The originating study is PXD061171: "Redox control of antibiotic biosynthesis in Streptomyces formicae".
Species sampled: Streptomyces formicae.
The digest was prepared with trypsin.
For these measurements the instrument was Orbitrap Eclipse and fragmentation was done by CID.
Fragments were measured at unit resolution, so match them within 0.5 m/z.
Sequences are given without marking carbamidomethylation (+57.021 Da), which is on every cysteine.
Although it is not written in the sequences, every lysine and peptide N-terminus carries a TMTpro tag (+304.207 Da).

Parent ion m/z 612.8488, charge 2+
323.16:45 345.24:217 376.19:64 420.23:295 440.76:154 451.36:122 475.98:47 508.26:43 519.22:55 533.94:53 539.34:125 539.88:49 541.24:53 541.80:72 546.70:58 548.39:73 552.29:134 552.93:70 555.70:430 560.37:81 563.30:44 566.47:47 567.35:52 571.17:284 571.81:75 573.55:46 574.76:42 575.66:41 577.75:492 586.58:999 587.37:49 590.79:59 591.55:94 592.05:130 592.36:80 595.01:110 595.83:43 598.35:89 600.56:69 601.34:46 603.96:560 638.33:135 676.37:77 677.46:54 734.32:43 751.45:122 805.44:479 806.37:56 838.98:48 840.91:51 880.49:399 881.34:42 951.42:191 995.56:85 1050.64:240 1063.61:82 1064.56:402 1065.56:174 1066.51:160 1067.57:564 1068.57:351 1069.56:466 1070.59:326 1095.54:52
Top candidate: DAFIEAVR [very high, 99%]
Molecular formula: C49[13C]7H90N12[15N]2O16 | Calculated monoisotopic mass: 1223.6835 Da | Error: -0.4 ppm | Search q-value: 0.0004 | From protein: Beta-hexosaminidase (KY5_5362, A0A291QEZ9) | Position in protein: 307-314 | Order taken from the database: none
Ion assignments: 345.24 y3 +AVR, 734.32 y6 +FIE, 805.44 y7 +A, 420.23 b1 +D, 638.33 b3 +AF, 751.45 b4 +I, 880.49 b5 +E, 951.42 b6 +A, 1050.64 b7 +V, 603.96 precursor-H2O^2, 806.37 y7 isotope, 881.34 b5 isotope